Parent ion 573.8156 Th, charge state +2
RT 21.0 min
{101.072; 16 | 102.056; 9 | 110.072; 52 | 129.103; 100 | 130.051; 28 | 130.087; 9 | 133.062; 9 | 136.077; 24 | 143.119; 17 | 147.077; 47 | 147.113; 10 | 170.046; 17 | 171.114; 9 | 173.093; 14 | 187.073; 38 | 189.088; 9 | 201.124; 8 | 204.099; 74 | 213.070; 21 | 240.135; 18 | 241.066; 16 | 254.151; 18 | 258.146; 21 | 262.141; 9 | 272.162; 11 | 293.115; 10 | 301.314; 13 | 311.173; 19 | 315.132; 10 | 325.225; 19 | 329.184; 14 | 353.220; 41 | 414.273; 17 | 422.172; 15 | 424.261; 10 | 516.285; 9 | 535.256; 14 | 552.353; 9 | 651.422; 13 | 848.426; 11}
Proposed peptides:
#1 GLKPGVVYEGQ (0.99)
PTMs: none | Precursor mass error: +7.5 ppm | Cleavages seen: 6 of 10 | Protein: Fibronectin (FN1, P02751) | Neutral mass: 1145.617 Da | Stretches of unproven order: G1-L2, P4-V6, Y8-E9
Labelled peaks:
{101.072; 16 immonium Q | 102.056; 9 immonium E | 110.072; 52 unassigned | 129.103; 100 unassigned | 130.051; 28 y1-NH3 | 130.087; 9 unassigned | 133.062; 9 unassigned | 136.077; 24 immonium Y | 143.119; 17 a2 | 147.077; 47 y1 | 147.113; 10 unassigned | 170.046; 17 unassigned | 171.114; 9 b2 | 173.093; 14 unassigned | 187.073; 38 y2-NH3 | 189.088; 9 unassigned | 201.124; 8 unassigned | 204.099; 74 y2 | 213.070; 21 unassigned | 240.135; 18 unassigned | 241.066; 16 unassigned | 254.151; 18 int(PGV) | 258.146; 21 unassigned | 262.141; 9 unassigned | 272.162; 11 unassigned | 293.115; 10 unassigned | 301.314; 13 unassigned | 311.173; 19 unassigned | 315.132; 10 y3-H2O | 325.225; 19 unassigned | 329.184; 14 unassigned | 353.220; 41 int(PGVV) | 414.273; 17 unassigned | 422.172; 15 unassigned | 424.261; 10 unassigned | 516.285; 9 int(PGVVY) | 535.256; 14 unassigned | 552.353; 9 b6 | 651.422; 13 b7 | 848.426; 11 y8}

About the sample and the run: The biological material was derived from Homo sapiens. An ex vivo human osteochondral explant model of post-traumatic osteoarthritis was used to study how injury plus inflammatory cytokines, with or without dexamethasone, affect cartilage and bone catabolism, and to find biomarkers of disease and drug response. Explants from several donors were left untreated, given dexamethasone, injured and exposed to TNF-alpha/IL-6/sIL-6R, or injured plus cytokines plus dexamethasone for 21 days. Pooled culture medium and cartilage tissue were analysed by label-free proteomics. Recorded for this sample: material: explant culture medium; clinical group: normal (Collins grade 0-1); treatment: no treatment; time: pooled medium days 3-21; medium: low-glucose phenol red-free DMEM. Protease used: trypsin. Instrument = Q Exactive HF-X; fragmentation = HCD.